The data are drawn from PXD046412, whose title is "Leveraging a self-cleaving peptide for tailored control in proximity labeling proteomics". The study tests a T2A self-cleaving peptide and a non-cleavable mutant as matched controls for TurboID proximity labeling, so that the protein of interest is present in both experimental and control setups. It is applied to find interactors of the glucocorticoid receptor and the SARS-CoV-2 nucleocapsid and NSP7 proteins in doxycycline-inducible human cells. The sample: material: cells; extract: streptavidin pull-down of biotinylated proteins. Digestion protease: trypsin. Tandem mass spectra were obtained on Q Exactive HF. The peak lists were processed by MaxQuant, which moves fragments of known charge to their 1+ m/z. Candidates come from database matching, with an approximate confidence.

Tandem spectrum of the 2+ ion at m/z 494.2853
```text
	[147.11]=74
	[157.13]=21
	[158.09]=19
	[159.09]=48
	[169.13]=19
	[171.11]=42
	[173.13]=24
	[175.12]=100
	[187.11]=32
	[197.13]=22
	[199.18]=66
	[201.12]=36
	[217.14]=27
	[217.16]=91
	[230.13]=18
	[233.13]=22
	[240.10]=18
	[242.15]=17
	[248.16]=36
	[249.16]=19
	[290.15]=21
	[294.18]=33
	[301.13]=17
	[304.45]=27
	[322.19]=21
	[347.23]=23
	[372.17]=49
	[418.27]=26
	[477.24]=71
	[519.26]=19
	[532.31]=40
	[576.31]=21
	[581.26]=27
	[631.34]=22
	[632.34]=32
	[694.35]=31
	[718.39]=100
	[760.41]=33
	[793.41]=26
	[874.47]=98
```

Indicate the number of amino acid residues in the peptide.
It has 9 residues.

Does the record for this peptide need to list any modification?
None to report.

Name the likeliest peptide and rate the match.
IGVWNAVTK (almost certain)

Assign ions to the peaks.
y1 at 147.11, imm(W) at 159.09, b2 at 171.11, y4-NH3^2 at 201.12, y2 at 248.16, y3 at 347.23, int. WNA at 372.17, y4 at 418.27, y5 at 532.31, y6 at 718.39, y8 at 874.47

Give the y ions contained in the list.
y1, y2, y3, y4, y5, y6 and y8.